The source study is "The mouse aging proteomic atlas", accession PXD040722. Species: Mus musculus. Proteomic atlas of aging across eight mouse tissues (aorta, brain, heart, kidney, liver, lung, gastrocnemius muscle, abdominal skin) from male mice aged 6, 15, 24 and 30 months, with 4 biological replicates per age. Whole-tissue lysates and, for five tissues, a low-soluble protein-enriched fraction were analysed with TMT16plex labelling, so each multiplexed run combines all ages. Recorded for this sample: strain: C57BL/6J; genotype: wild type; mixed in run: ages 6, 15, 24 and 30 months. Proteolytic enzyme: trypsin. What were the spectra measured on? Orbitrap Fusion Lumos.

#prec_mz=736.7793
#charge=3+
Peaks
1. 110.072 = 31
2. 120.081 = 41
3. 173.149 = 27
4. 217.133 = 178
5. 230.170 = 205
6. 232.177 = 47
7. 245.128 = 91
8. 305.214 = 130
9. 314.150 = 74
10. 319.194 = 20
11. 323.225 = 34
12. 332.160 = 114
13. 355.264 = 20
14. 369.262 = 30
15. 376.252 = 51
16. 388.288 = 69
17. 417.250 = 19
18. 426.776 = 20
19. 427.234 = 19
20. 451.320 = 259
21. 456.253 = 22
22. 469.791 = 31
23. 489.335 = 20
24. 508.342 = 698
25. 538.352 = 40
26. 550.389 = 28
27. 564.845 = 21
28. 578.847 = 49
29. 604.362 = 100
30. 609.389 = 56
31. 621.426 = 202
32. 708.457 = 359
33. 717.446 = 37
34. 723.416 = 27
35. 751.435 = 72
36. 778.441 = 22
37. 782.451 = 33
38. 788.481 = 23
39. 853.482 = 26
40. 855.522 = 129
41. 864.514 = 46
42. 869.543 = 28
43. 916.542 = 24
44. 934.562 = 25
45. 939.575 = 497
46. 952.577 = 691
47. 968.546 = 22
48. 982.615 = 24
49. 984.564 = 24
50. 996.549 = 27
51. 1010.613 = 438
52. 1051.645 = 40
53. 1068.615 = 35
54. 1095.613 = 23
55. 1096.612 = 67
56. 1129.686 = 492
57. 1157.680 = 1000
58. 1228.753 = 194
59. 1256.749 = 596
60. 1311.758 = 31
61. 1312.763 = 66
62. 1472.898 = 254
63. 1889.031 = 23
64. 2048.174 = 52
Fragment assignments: 120.08 imm(F) | 217.13 int(PF-CO) | 245.13 int(PF) | 305.21 cleaved tag | 314.15 int(PFS-H2O) | 332.16 int(PFS) | 369.26 b1^2 | 451.32 y1 | 508.34 y2 | 621.43 y3 | 708.46 y4 | 855.52 y5 | 934.56 y6-H2O | 939.58 b3 | 952.58 y6 | 982.62 a4 | 1010.61 b4 | 1051.65 y7 | 1129.69 a5 | 1157.68 b5 | 1228.75 a6 | 1256.75 b6
Shortlist: {"(+304.21)-K(+304.21)SDAFVPFSIGK(+304.21)": "99%"}
Molecular formula: C85[13C]21H169N17[15N]6O26
Error: +1.1 ppm
Explained intensity: 77%
Backbone bonds with an ion: 10 of 11
Protein: Cytochrome P450 2A4 (Cyp2a4, P15392)
Location: 425-436
Observed mass: 2207.316 Da